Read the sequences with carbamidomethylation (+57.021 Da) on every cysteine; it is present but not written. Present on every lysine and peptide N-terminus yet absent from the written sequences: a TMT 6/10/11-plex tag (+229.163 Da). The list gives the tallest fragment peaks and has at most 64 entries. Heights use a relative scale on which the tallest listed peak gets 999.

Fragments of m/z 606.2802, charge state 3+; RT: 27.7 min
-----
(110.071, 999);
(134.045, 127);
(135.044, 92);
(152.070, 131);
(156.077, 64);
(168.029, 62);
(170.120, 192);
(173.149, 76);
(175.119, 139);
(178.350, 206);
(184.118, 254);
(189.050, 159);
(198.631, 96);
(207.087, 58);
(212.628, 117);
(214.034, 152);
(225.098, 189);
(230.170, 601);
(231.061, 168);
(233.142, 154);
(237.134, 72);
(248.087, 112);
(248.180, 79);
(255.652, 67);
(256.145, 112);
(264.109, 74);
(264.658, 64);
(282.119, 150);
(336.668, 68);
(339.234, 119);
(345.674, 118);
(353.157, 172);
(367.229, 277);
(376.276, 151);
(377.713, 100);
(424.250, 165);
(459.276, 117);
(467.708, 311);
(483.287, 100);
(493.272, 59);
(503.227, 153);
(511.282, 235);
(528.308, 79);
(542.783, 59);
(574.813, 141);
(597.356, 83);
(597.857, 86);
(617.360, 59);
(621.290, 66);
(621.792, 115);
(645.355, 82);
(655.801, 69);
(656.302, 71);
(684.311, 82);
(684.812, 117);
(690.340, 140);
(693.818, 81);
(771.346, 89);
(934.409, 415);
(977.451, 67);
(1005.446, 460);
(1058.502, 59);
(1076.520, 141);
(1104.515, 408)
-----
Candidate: not identified
Precursor neutral mass: 1815.819 Da

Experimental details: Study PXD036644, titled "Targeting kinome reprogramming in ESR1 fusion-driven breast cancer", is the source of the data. Species in the dataset: Homo sapiens and Mus musculus. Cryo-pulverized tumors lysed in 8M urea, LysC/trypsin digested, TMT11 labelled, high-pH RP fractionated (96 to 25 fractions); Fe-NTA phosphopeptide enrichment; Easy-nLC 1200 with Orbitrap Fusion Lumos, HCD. The sample: material: patient-derived xenograft tumor; clinical group: ER-positive breast cancer; fraction: 05. Proteolysis: trypsin. The technique used to fragment the peptides was HCD.